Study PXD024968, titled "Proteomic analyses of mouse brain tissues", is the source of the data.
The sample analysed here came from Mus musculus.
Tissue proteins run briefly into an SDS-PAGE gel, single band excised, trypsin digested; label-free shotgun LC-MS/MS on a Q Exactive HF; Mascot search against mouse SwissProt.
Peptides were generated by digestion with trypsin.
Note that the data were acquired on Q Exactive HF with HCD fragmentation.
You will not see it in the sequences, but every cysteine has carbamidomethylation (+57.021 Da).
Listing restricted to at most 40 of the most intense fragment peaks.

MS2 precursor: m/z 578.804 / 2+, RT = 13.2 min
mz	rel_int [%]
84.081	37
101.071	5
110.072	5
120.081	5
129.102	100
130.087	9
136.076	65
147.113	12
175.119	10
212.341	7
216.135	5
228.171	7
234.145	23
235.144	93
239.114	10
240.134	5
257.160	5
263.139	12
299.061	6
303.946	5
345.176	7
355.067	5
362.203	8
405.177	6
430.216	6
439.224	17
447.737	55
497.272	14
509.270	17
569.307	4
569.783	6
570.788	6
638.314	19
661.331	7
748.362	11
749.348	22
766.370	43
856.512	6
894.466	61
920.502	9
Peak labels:
Imm-K-NH3 84.081
Imm-Q 101.071
Imm-F 120.081
y1-H2O 129.102
y1-NH3 130.087
Imm-Y 136.076
y1 147.113
y2-H2O 216.135
internal-VK 228.171
y2 234.145
a2 235.144
internal-KQ 257.160
b2 263.139
y3-NH3 345.176
y3 362.203
internal-QEF 405.177
y7-NH3²⁺ 439.224
y7²⁺ 447.737
y8²⁺ 497.272
y4 509.270
y5 638.314
y6-H2O 748.362
y6-NH3 749.348
y6 766.370
y7 894.466
Proposed peptide: YVKQEFQSK
Probability: 0.99
Mods: none
Molecular formula: C53H81N13O16
Calculated monoisotopic mass: 1155.5924 Da
Explained intensity: 87%
Bonds covered: 8 of 8
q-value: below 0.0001